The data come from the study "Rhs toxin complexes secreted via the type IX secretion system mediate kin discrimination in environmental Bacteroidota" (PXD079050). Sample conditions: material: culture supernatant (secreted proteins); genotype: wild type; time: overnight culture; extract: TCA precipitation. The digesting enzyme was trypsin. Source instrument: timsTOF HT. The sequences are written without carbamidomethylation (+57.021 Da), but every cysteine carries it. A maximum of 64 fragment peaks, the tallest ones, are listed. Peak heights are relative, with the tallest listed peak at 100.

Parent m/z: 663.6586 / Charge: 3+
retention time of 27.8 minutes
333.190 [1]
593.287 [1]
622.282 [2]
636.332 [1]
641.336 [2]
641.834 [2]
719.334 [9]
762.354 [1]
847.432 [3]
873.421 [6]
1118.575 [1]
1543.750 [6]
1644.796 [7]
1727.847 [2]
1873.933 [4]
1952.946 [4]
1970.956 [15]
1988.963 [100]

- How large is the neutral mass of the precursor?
  1987.954 Da, where the mass equals 3 times (m/z − 1.00728).

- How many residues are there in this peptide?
  18 residues.

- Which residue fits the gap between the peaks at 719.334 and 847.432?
  The distance between the peaks is 128.098, which fits the residue mass of lysine (K), 128.095.

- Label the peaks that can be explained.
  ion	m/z
y(3)	333.190
y(6)	622.282
y(7)	719.334
y(8)	847.432
y(11)	1118.575
y(12)++	641.336
y(14)	1543.750
y(15)	1644.796
y(16)++	873.421
y(17)	1873.933
b(5)	593.287
y(16)-H2O	1727.847
parent	1988.963
y(12)++ iso1	641.834

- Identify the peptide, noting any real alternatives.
  DKTTFDYGTIKPSSDGTR
P(correct): 0.99

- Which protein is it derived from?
  DUF1573 domain-containing protein (D1631_06725, A0A3M7TDI0), residues 25 to 42; it is shared, with other genes numbering 1.

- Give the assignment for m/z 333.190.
  It is y(3) at m/z 333.190: the last 3 residues (GTR), charge 1+.

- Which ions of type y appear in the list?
  y3, y6, y7, y8, y11, y12, y14, y15, y16 and y17.